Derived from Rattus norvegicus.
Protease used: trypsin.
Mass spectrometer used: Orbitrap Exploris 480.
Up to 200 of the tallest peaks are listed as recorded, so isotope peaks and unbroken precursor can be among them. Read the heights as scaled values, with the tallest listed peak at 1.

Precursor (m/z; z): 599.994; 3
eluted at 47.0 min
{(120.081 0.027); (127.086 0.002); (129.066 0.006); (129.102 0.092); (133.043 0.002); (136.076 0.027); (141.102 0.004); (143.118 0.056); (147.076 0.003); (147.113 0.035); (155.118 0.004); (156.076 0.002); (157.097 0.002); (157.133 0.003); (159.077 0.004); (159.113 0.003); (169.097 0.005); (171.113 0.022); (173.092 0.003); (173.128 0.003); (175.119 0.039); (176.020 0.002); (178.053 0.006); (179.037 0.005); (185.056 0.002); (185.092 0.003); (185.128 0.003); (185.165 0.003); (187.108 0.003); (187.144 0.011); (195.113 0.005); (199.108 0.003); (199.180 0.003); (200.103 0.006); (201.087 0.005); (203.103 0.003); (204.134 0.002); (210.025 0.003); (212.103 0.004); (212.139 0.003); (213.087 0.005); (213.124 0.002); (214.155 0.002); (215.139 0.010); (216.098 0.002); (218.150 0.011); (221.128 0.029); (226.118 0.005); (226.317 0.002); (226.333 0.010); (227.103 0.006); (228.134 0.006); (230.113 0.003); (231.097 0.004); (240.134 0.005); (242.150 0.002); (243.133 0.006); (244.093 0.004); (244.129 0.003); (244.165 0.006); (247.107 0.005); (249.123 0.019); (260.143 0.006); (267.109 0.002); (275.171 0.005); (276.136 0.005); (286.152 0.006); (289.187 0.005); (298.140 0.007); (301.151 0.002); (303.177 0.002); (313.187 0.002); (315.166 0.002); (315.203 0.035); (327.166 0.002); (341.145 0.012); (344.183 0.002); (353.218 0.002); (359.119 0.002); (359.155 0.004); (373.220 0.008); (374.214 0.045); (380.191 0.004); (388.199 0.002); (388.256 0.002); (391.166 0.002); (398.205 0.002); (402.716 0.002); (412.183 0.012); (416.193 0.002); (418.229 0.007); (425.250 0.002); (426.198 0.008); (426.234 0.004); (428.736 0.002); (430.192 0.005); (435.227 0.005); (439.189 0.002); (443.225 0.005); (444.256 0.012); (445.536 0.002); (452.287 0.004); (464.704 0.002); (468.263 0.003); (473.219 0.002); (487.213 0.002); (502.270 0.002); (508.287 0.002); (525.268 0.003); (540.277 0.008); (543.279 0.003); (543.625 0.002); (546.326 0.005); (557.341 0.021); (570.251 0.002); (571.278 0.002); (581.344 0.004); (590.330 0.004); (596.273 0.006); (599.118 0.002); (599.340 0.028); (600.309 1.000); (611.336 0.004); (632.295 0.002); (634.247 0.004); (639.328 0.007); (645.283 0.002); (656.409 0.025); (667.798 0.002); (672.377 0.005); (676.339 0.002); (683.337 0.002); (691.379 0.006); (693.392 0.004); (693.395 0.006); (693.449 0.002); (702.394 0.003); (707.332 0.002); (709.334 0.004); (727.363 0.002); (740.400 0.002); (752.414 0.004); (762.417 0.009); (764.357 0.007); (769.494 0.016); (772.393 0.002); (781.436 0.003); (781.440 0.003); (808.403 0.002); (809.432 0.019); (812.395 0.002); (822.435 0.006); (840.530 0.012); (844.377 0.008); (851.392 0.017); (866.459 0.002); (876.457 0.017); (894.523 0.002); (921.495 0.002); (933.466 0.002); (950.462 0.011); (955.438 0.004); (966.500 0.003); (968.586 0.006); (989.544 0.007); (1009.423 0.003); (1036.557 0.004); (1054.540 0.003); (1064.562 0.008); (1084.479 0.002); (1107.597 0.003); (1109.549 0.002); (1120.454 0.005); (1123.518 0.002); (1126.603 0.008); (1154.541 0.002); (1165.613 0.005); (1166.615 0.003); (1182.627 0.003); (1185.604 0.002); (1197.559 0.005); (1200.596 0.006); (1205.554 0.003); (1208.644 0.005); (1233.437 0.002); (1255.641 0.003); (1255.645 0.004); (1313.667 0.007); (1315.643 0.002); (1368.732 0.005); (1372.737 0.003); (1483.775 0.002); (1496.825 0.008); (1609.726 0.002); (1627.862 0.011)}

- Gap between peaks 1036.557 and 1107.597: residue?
  It works out to 71.040, which fits alanine (A) (residue mass 71.037).

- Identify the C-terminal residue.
  The residue is lysine (K).

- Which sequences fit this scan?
  1. AVMKIEHLNATFQPAK (almost certain, 99%)

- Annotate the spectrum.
  F immonium	120.081
y1-H2O	129.102
a2	143.118
y1	147.113
b2	171.113
y2	218.150
y3	315.203
internal IEH	380.191
y4-H2O	425.250
y4-NH3	426.234
internal MKIE	502.270
internal KIEH	508.287
y5	590.330
b6	672.377
y6	691.379
y13-NH3++	740.400
y7	762.417
a7	781.440
b7	809.432
y8	876.457
y9	989.544
b9	1036.557
b10	1107.597
y10	1126.603
b11	1208.644
y11	1255.645
y12	1368.732
b13	1483.775
y13	1496.825
y14	1627.862